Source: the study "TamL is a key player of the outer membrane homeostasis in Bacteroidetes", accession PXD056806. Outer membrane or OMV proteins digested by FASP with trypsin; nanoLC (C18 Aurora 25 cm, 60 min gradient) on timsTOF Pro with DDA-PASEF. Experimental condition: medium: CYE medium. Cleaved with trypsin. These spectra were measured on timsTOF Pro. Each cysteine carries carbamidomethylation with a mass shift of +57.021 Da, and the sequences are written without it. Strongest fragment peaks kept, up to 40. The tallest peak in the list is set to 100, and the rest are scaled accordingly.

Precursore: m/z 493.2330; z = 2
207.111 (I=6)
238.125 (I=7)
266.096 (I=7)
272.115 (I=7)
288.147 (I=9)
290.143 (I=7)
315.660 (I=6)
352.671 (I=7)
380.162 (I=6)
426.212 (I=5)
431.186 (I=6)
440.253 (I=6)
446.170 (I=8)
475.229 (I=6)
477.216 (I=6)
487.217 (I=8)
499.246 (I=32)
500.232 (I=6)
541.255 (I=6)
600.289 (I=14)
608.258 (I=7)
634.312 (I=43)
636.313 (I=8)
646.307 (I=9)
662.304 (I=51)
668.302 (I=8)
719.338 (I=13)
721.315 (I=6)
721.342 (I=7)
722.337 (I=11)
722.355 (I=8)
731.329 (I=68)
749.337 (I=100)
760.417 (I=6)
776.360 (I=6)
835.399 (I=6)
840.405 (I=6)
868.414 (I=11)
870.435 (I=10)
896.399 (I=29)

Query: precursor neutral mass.
984.451 Da, the result of (m/z minus 1.00728) times 2.

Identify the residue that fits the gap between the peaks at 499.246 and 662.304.
The distance between the peaks is 163.058, which fits the residue mass of tyrosine (Y), 163.063.

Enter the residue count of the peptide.
The peptide is 8 residues long.

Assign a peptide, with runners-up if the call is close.
MRPNYSFA (prob. 0.98)

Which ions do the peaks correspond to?
y4 (487.217), b2 (288.147), b4 (499.246), b5 (662.304), b6 (749.337), b7 (896.399), b6-H2O (731.329), a5 (634.312), a6 (721.342), a7 (868.414)

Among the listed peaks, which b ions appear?
b2, b4, b5, b6 and b7.